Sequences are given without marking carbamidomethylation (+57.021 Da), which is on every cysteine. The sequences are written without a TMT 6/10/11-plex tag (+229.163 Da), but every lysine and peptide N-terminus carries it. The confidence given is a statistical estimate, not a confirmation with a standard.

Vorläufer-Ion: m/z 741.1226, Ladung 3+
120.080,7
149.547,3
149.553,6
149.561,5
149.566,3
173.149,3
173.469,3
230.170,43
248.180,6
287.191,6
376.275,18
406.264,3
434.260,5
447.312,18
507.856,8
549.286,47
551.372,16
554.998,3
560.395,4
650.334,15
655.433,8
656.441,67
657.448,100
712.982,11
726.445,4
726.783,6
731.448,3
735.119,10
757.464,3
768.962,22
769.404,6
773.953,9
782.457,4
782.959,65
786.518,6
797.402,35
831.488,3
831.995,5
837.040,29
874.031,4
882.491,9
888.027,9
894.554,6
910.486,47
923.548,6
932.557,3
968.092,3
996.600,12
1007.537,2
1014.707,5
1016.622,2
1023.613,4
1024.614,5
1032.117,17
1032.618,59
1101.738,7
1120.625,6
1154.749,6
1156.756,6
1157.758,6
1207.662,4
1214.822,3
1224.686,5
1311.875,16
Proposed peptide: GFDTFLPLSKPIAK
Estimated confidence: confident, 99%
Calculated monoisotopic mass: 2220.3491 Da
Mass error: -1.4 ppm
Backbone bonds with an ion: 13 of 13
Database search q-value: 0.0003
Protein match: Fumarylacetoacetase-like C-terminal domain-containing protein (CTHT_0056680, G0SCC0)
Position in protein: 129-142
Order taken from the database: none
Peaks accounted for:
376.275 y1
447.312 y2
560.395 y3
657.448 y4
1014.707 y5
507.856 y5++
1101.738 y6
551.372 y6++
1214.822 y7
1311.875 y8
656.441 y8++
712.982 y9++
786.518 y10++
837.040 y11++
894.554 y12++
968.092 y13++
287.191 b1
434.260 b2
549.286 b3
650.334 b4
797.402 b5
910.486 b6
1007.537 b7
1120.625 b8
1207.662 b9
782.959 b10++
831.488 b11++
888.027 b12++
923.548 b13++
773.953 b10-H2O++
406.264 a2
769.404 a5
882.491 a6
735.119 precursor-H2O+++
655.433 PLSK internal
120.080 imm F
230.170 whole tag
831.995 b11++ iso1

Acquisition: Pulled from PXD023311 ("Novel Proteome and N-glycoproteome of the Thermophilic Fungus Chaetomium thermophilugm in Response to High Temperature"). Organism(s): Thermochaetoides thermophila. Conditions of this sample: strain: CGMCC 3.17990; material: mycelium; medium: CCM medium; time: 3 days growth; temperature: 30, 50 and 55 °C mixed in one TMT set; fraction: 12. Peptides were produced with trypsin as the protease. Precursors were fragmented using HCD; instrument: Q Exactive Plus.